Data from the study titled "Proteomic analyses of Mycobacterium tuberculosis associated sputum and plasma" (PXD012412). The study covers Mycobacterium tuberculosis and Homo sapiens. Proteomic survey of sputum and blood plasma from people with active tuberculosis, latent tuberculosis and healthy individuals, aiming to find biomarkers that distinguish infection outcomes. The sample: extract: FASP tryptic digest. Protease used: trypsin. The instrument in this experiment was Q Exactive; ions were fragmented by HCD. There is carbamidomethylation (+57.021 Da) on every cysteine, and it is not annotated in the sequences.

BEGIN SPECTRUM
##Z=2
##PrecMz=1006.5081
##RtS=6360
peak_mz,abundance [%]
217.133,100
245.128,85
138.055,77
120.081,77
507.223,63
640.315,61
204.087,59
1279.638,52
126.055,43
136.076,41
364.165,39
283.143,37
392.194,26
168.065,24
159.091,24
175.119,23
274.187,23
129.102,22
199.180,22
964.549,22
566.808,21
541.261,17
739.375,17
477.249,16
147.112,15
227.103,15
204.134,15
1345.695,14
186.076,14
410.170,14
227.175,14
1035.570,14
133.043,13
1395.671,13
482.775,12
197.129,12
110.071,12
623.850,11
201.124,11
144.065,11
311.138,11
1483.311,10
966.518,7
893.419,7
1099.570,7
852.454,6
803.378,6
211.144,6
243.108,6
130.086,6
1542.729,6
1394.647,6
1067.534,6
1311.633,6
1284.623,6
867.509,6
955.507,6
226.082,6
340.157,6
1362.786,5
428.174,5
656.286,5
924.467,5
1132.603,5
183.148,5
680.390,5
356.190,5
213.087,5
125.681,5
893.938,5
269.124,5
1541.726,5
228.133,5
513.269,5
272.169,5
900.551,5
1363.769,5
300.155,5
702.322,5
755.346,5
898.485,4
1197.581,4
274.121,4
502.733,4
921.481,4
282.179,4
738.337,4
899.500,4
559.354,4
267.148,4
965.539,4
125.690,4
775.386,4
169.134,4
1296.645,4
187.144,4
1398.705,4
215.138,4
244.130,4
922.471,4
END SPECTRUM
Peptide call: LLPFFDPDTNIVYLCGK, 99%
Modifications: only the fixed ones
Theoretical neutral mass: 2011.0125 Da
Matched intensity: 38%
Bond coverage: 13 of 16
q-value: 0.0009
Taxon: Homo sapiens
Ions assigned: 147.112 is y(1)+, 204.134 is y(2)+, 364.165 is y(3)+, 477.249 is y(4)+, 640.315 is y(5)+, 739.375 is y(6)+, 852.454 is y(7)+, 966.518 is y(8)+, 1067.534 is y(9)+, 1279.638 is y(11)+, 1394.647 is y(12)+, 1541.726 is y(13)+, 893.419 is y(15)++, 227.175 is b(2)+, 129.102 is y(1)-H2O+, 130.086 is y(1)-NH3+, 199.180 is a(2)+, 392.194 is internal-PFF, 410.170 is internal-FFD, 428.174 is internal-PDTN, 507.223 is internal-PFFD, 541.261 is internal-PDTNI, 120.081 is F immonium, 133.043 is C(cam) immonium, 136.076 is Y immonium, 1542.729 is y(13)+ isotope